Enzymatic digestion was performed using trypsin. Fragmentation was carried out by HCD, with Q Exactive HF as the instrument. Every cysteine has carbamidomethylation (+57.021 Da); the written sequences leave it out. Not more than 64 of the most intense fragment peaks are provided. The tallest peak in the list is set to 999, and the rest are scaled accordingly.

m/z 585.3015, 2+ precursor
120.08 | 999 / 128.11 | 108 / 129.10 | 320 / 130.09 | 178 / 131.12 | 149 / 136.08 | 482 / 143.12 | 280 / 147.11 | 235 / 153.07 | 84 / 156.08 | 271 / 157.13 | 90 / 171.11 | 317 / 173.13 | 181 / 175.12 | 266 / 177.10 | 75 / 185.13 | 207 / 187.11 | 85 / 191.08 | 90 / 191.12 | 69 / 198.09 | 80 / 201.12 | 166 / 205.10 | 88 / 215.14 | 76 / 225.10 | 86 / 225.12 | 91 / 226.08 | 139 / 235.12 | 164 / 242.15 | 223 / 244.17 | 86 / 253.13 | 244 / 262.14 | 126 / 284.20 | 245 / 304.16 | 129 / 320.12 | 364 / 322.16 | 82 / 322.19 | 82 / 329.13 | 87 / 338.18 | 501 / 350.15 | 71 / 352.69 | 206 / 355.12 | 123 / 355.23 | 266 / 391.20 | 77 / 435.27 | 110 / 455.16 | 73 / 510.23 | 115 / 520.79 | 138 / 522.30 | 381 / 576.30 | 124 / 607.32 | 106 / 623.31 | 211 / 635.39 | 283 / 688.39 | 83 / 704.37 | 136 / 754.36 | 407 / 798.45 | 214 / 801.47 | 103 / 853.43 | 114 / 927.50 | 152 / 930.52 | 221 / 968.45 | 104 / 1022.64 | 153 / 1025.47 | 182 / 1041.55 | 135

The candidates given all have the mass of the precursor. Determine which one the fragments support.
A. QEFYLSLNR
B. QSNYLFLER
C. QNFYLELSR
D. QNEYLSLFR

D, namely QNEYLSLFR. Tally of matched b and y ions: 2 for A, 3 for B, 3 for C and 8 for D.

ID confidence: 99%
What each peak is: F immonium 120.08 | Y immonium 136.08 | y1 175.12 | b2-H2O 225.10 | b2-NH3 226.08 | y2 322.19 | b3-NH3 355.12 | y3 435.27 | y4 522.30 | prec-H2O 2+ 576.30 | y5 635.39 | y6 798.45 | y7 927.50 | y8 1041.55